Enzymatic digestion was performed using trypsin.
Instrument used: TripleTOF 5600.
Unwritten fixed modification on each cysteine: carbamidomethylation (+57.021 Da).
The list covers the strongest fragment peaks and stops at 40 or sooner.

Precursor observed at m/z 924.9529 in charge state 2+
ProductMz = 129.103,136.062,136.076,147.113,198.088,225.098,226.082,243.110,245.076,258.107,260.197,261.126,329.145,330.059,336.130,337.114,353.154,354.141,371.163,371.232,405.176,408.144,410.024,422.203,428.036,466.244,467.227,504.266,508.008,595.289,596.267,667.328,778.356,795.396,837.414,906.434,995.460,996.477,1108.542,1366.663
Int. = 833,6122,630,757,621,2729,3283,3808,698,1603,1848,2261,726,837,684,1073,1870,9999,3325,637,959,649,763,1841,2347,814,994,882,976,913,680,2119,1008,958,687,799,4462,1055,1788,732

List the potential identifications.
QNQLEQLAEQYDELK
Estimated probability: 99%
Other candidates: none close

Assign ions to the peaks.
{"147.11": "y1 +K", "260.20": "y2 +L", "504.27": "y4 +DE", "667.33": "y5 +Y", "795.40": "y6 +Q", "995.46": "y8 +AE", "1108.54": "y9 +L", "243.11": "b2 +QN", "371.16": "b3 +Q", "129.10": "y1-H2O", "371.23": "y3-H2O", "778.36": "y6-NH3", "906.43": "y7-H2O", "225.10": "b2-H2O", "226.08": "b2-NH3", "353.15": "b3-H2O", "354.14": "b3-NH3", "466.24": "b4-H2O", "467.23": "b4-NH3", "595.29": "b5-H2O", "596.27": "b5-NH3", "837.41": "b7-NH3", "245.08": "int DE", "258.11": "int EQ", "329.15": "int AEQ", "136.08": "imm Y"}

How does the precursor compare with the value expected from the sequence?
The calculated m/z equals 924.9523; accordingly, the error equals +0.6 ppm.

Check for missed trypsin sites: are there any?
It has none.

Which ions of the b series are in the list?
b2 and b3.

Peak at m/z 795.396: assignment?
m/z: 795.396 | Ion: y6 | Description: the last 6 residues (QYDELK), charge 1+